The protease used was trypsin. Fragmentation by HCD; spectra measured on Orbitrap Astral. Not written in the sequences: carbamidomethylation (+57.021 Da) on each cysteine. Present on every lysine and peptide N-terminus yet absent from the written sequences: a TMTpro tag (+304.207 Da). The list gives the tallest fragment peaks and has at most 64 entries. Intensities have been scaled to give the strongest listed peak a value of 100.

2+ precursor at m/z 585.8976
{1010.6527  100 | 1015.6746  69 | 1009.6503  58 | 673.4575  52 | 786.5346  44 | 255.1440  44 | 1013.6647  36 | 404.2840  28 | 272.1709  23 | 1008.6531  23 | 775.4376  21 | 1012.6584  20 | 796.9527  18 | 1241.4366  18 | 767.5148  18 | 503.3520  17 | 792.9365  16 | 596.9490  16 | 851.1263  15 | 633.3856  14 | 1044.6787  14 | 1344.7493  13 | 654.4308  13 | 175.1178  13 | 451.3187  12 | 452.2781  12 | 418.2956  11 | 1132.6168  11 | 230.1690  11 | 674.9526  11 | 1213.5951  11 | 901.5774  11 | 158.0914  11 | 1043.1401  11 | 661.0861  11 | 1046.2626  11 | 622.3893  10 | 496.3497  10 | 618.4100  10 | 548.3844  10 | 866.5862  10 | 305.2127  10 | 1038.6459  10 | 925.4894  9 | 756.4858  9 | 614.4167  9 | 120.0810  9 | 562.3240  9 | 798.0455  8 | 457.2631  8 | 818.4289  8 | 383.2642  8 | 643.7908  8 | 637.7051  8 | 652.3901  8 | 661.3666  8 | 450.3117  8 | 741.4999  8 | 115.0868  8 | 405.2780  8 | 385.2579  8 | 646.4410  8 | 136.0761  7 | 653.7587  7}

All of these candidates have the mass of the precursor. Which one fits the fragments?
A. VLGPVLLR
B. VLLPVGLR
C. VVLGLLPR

Best fit: C
Match counts for b and y ions: 4 for A, 4 for B and 8 for C.

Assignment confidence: 0.99
Peak labels:
- 158.0914: y1-NH3
- 175.1178: y1
- 255.1440: y2-NH3
- 272.1709: y2
- 305.2127: cleaved tag
- 383.2642: int VLGL
- 385.2579: y3
- 404.2840: b1
- 503.3520: b2
- 673.4575: b4
- 767.5148: y7
- 786.5346: b5